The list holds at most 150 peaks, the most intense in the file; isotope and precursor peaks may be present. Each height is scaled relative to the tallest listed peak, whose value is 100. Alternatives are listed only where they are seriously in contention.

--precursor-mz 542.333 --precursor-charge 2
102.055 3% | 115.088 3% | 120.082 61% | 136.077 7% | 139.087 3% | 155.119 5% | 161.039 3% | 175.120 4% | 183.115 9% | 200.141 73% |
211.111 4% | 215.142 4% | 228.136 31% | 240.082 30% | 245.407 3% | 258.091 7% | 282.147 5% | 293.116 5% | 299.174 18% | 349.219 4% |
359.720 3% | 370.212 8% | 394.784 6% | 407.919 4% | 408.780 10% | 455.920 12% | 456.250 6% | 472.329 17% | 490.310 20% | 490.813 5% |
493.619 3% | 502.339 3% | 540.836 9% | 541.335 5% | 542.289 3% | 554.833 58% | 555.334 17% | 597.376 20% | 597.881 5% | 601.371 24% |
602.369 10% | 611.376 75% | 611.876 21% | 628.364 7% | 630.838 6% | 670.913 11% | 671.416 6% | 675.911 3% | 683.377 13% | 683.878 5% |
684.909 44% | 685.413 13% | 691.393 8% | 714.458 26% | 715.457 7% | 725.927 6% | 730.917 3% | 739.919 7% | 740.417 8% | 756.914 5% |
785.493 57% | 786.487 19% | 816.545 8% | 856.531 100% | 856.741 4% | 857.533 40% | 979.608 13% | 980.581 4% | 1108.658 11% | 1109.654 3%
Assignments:
102.055,E immonium
175.120,y1+
200.141,a2+
211.111,b2-NH3+
228.136,b2+
282.147,b3-NH3+
299.174,b3+
349.219,y6-NH3++
370.212,b4+
472.329,y4+
601.371,y5+
602.369,y5+ M+1
683.377,b7+
714.458,y6+
715.457,y6+ M+1
785.493,y7+
856.531,y8+
857.533,y8+ M+1
Rank 1: NLAAIEAIIR (firm, 99%)
Molecular formula: C48H86N14O14
Matched intensity: 42%
Bonds covered: 7 of 9
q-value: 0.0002
From protein: Putative nickel insertion protein (larC, A0A4P6HIT6)
Position in protein: 158-167
Measured neutral mass: 1082.651 Da
Order taken from the database: N1-L2

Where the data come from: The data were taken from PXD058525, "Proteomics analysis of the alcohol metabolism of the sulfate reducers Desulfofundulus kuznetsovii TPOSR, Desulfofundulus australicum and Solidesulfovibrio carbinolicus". The sample: material: cells; genotype: wild type; treatment: electron donor: ethanol; dose: 20 mM; medium: sulfate basal medium with cobalt and vitamin B12; time: mid-exponential phase. Digestion was done with trypsin. These are HCD spectra acquired on Orbitrap Exploris 480.